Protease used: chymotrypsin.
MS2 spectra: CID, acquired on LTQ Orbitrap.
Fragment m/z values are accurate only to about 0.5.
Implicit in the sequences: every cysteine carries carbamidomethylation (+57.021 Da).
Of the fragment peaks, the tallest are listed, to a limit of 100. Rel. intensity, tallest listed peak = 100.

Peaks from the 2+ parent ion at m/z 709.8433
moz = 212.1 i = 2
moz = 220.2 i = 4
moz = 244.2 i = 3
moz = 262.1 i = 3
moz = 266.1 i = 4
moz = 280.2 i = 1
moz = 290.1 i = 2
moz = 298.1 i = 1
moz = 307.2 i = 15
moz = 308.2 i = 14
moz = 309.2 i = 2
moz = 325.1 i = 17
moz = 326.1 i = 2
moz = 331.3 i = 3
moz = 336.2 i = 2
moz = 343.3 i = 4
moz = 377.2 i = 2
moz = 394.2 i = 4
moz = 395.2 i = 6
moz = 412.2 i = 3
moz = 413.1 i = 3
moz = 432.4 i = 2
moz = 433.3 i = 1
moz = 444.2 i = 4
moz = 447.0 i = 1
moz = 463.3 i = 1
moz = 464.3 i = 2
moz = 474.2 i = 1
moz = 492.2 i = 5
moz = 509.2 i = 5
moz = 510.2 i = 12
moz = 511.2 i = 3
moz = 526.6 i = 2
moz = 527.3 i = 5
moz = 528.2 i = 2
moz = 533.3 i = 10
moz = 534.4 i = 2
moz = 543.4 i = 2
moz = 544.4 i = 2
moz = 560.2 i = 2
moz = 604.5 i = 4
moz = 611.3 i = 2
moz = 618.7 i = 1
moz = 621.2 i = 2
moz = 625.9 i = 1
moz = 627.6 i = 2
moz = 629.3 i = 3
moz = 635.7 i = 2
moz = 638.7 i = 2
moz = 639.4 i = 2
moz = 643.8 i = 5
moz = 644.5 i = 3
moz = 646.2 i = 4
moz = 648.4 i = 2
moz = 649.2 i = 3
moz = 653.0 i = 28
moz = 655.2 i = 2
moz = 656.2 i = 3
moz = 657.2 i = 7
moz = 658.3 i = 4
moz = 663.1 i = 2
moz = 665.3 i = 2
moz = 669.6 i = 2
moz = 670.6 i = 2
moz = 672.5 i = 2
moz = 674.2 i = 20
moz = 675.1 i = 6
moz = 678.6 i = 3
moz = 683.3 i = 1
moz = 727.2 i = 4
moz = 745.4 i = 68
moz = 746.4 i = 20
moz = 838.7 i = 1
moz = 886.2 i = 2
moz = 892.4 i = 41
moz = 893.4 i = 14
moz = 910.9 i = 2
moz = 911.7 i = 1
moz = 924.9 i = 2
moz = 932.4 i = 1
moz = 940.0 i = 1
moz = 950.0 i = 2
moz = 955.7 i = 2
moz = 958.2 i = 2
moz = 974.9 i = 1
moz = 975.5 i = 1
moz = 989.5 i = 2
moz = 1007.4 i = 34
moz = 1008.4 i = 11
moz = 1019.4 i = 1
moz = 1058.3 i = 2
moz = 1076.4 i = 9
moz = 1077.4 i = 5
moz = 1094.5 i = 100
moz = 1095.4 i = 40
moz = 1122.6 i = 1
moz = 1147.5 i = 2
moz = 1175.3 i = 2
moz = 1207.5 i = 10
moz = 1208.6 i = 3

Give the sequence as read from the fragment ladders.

The precursor m/z of 709.8433 at charge 2+ translates to a neutral mass of 1417.672 Da.

y ladder as read from the C-terminus, with water plus a proton (19.018) as the base:
y2 244.2: +225.2 = a gap (could be K/Q + P, in either order)
y3 331.3: +87.1 = S
y5 533.3: +202.0 = a gap (could be A + M, or D + S, or T + T, in either order)
y6 648.4: +115.1 = D
y7 745.4: +97.0 = P
y8 892.4: +147.0 = F
y9 1007.4: +115.0 = D
y10 1094.5: +87.1 = S
y11 1207.5: +113.0 = L/I
Between the last y ion and the whole peptide (MH+): 211.2 = a gap (could be N + P, in either order)

b-ion ladder, read starting at the N-terminus, from a single proton (1.007):
b? 325.1: +324.1 = an unread stretch
b? 412.2: +87.1 = S
b? 527.3: +115.1 = D
b? 674.2: +146.9 = F

Sequence with mass gaps: [211.2 Da]LSDFPD[202.0 Da]S[225.2 Da]. L is written for L/I.

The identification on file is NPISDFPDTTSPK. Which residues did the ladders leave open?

The gap of 211.2 is NP, calculated 211.096.
The gap of 202.0 is TT, calculated 202.095.
The gap of 225.2 is PK, calculated 225.148.
Total: 1417.673 Da calculated, 1417.672 Da from the precursor.

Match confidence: high, 99%
Fragment matches: 244.2 -> y2, 307.2 -> b3-H2O, 325.1 -> b3, 331.3 -> y3, 394.2 -> b4-H2O, 395.2 -> b4-NH3, 412.2 -> b4, 509.2 -> b5-H2O, 510.2 -> b5-NH3, 511.2 -> b5-NH3 13C, 527.3 -> b5, 528.2 -> b5 13C, 533.3 -> y5, 534.4 -> y5 13C, 648.4 -> y6, 653.0 -> y12++, 656.2 -> b6-H2O, 657.2 -> b6-NH3, 674.2 -> b6, 675.1 -> b6 13C, 727.2 -> y7-H2O, 745.4 -> y7, 746.4 -> y7 13C, 892.4 -> y8, 893.4 -> y8 13C, 989.5 -> y9-H2O, 1007.4 -> y9, 1008.4 -> y9 13C, 1076.4 -> y10-H2O, 1094.5 -> y10, 1095.4 -> y10 13C, 1207.5 -> y11, 1208.6 -> y11 13C